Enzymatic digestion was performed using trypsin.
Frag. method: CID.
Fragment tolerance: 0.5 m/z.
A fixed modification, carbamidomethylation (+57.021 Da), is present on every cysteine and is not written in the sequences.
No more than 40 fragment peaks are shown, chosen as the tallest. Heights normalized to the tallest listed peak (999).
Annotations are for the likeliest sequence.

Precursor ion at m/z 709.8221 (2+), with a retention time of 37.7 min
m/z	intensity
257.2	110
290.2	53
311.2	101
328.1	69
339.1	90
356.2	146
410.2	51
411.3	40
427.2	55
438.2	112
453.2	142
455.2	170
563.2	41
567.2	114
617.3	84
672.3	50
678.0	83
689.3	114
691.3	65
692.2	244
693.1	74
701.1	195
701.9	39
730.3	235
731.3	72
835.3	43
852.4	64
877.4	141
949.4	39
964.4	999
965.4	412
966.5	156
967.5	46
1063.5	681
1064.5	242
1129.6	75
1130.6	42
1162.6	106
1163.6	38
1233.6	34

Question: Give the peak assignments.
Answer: 290.2 y2+, 453.2 y3+, 567.2 y4+, 730.3 y5+, 877.4 y6+, 964.4 y7+, 1063.5 y8+, 1162.6 y9+, 1233.6 y10+, 617.3 y10++, 257.2 b3+, 356.2 b4+, 455.2 b5+, 689.3 b7+, 852.4 b8+, 966.5 b9+, 1129.6 b10+, 339.1 b4-NH3+, 438.2 b5-NH3+, 672.3 b7-NH3+, 835.3 b8-NH3+, 949.4 b9-NH3+, 328.1 a4+, 701.1 prec-H2O++, 731.3 y5+ isotope, 965.4 y7+ isotope, 967.5 b9+ isotope, 1064.5 y8+ isotope, 1130.6 b10+ isotope, 1163.6 y9+ isotope

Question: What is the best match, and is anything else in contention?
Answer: ANAVVSM[Oxidation]YNYDR
P(correct): 99%

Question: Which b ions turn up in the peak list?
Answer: b3, b4, b5, b7, b8, b9 and b10.